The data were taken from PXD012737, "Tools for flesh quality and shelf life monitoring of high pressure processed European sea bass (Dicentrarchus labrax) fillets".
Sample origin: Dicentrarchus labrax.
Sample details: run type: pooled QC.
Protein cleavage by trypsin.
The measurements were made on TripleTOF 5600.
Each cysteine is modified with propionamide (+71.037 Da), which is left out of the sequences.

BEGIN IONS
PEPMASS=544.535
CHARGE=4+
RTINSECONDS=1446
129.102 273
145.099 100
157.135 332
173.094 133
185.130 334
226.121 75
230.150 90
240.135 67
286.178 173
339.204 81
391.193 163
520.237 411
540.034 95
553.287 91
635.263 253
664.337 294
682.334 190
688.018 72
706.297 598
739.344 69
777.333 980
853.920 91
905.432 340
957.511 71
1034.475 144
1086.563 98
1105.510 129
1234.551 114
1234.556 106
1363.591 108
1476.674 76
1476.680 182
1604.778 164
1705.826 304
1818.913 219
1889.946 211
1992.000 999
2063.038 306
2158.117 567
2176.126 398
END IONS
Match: LATALTKLEEAEKAADESER [very high]
Precursor neutral mass: 2174.111 Da
Order not fixed by the main ion series: S18-R20
Matched peaks:
777.333,y7
706.297,y6
520.237,y4
905.432,y8
185.130,b2
157.135,a2
1705.826,y15
664.337,y18³⁺
635.263,y5
1818.913,y16
1889.946,y17
1476.680,y13
286.178,b3
1604.778,y14
391.193,y3
1034.475,y9
173.094,int AT
1105.510,y10
1363.591,y12
1234.556,y11
540.034,parent-H2O⁴⁺
230.150,int TK
339.204,b4-H2O
688.018,y19³⁺